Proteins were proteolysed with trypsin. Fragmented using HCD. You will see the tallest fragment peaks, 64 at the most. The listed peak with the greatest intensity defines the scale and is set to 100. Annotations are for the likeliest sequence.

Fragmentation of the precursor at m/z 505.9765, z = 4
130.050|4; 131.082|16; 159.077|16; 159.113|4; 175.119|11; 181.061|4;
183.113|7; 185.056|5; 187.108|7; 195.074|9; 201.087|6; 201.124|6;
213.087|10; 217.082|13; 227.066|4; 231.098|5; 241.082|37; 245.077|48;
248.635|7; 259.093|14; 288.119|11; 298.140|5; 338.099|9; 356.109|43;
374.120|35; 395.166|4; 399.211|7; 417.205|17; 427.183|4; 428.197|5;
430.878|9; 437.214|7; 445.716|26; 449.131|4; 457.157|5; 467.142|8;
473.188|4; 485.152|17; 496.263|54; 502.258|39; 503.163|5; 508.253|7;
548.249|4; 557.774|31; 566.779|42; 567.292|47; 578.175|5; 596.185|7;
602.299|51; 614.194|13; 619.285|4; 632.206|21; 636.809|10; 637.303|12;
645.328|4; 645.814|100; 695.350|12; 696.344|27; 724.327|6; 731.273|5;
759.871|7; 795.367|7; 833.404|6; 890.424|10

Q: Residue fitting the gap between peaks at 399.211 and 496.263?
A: Gap 97.052: proline (P), residue mass 97.053.

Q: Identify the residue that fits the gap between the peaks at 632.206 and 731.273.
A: Spacing 99.067 -> valine (V), residue mass 99.068.

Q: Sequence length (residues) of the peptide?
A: A total of 18 residues.

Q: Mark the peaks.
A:
| m/z | ion |
|---|---|
| 131.082 | internal-SA-CO |
| 159.077 | internal-SA |
| 159.113 | internal-VS-CO |
| 175.119 | y1 |
| 187.108 | internal-VS |
| 201.087 | internal-AE |
| 217.082 | internal-ED-CO |
| 227.066 | internal-ED-H2O |
| 231.098 | a2 |
| 241.082 | b2-H2O |
| 245.077 | internal-ED |
| 248.635 | y4^2 |
| 259.093 | b2 |
| 288.119 | internal-SAE |
| 298.140 | internal-Q[+0.9840]AP |
| 356.109 | b3-H2O |
| 374.120 | b3 |
| 395.166 | internal-GHQ[+0.9840]A |
| 399.211 | y3 |
| 417.205 | y7^2 |
| 430.878 | y12^3 |
| 437.214 | internal-ELGH |
| 445.716 | y8^2 |
| 473.188 | internal-DEEV |
| 485.152 | b4-H2O |
| 496.263 | y4 |
| 502.258 | y9^2 |
| 503.163 | b4 |
| 557.774 | y10-H2O^2 |
| 566.779 | y10^2 |
| 602.299 | y11^2 |
| 614.194 | b5-H2O |
| 632.206 | b5 |
| 636.809 | y12-H2O^2 |
| 637.303 | y12-NH3^2 |
| 645.814 | y12^2 |
| 695.350 | y13^2 |
| 696.344 | y6 |
| 731.273 | b6 |
| 759.871 | y14^2 |
| 833.404 | y7 |
| 890.424 | y8 |

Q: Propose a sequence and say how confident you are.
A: EEDEEVSAELGHQ[+0.9840]APSHR, 99%